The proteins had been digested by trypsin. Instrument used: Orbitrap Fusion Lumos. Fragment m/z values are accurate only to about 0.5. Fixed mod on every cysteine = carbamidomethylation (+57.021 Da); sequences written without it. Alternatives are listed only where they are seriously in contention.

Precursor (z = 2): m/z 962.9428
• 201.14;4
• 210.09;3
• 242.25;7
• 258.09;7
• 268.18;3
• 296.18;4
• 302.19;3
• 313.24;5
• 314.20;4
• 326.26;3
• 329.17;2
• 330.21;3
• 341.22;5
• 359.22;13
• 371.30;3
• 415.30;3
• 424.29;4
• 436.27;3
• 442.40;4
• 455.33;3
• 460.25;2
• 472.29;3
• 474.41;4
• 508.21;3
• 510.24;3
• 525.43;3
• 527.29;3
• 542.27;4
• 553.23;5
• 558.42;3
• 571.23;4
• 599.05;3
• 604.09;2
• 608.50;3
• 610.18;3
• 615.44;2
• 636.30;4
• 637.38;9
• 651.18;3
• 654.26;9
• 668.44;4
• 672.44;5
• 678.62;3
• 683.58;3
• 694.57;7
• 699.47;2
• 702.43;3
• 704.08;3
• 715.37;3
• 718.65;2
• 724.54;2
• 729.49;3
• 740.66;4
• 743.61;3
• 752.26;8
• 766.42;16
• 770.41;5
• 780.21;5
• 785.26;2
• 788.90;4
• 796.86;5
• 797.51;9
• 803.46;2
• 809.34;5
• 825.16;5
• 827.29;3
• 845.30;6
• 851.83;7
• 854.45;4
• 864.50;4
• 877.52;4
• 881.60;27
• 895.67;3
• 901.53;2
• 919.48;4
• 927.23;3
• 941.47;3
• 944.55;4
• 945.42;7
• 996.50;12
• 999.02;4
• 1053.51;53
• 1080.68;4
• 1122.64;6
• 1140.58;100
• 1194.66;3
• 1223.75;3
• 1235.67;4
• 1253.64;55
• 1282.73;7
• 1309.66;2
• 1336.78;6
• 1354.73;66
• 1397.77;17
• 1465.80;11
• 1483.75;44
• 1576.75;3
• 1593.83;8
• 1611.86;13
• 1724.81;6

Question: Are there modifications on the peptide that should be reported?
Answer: None to report.

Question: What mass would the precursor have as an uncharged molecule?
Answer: 1923.871 Da [(m/z − 1.00728) × 2].

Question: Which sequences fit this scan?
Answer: EALQETLSGDDEYDALR
Certainty: 0.99

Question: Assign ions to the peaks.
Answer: 1140.58 is y10, 1354.73 is y12, 1253.64 is y11, 1053.51 is y9, 1483.75 is y13, 881.60 is y7, 766.42 is y6, 1611.86 is y14, 359.22 is y3, 996.50 is y8, 1465.80 is y13-H2O, 654.26 is b6-H2O, 637.38 is y5, 797.51 is y14-H2O^2, 1593.83 is y14-H2O, 1724.81 is y15, 553.23 is b5-H2O, 672.44 is b6, 201.14 is b2, 442.40 is b4, 1235.67 is y11-H2O, 424.29 is b4-H2O, 296.18 is b3-H2O, 474.41 is y4, 864.50 is y7-NH3, 854.45 is b8-H2O, 527.29 is y9^2, 901.53 is a9

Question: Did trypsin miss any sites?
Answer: Zero missed sites.